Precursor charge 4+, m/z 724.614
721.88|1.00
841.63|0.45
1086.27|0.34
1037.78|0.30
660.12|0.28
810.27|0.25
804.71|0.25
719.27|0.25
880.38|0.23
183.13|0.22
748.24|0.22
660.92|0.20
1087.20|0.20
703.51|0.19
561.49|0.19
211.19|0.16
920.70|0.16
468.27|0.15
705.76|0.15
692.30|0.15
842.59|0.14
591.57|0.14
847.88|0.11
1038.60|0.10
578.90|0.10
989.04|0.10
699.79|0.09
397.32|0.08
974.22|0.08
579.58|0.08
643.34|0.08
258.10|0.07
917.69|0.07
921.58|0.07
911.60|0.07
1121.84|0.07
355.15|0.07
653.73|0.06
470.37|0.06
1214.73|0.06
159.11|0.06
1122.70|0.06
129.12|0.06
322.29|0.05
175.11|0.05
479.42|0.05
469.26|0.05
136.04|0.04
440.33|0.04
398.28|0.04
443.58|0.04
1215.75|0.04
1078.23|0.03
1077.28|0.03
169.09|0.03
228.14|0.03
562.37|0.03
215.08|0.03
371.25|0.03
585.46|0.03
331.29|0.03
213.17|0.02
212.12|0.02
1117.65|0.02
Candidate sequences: {"SGLPLWAPPHSAPGENCPSPSAVPAGSRR": 0.99}
Modifications: none | Chemical formula: C126H195N39O38S | Cleavages seen: 14 of 28 | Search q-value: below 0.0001 | Protein's organism: Mus musculus | Neutral mass: 2894.427 Da | Order not shown by the fragments: S1-L3, S11-A12, P13-E15, N16-C17, P18-V23, P24-S27
Fragment ions: 175.11 is y1 | 331.29 is y2 | 643.34 is y6 | 322.29 is y6^2 | 591.57 is y12^2 | 699.79 is y14^2 | 841.63 is y17^2 | 561.49 is y17^3 | 920.70 is y19^2 | 989.04 is y20^2 | 1037.78 is y21^2 | 692.30 is y21^3 | 1086.27 is y22^2 | 1121.84 is y23^2 | 748.24 is y23^3 | 810.27 is y24^3 | 847.88 is y25^3 | 880.38 is y26^3 | 258.10 is b3 | 355.15 is b4 | 468.27 is b5 | 440.33 is a5 | 159.11 is imm W | 469.26 is b5 M+1

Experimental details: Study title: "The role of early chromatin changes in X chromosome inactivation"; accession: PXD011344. Taxon: Mus musculus. Conditions of this sample: strain: TX1072 female embryonic stem cell line or derived clone; material: embryonic stem cell nuclear extract; extract: anti-FLAG immunoprecipitation, on-bead digest. Peptides were generated by digestion with trypsin. Data were collected with HCD fragmentation on Orbitrap Fusion. MS2 resolution: low (0.5 m/z tolerance).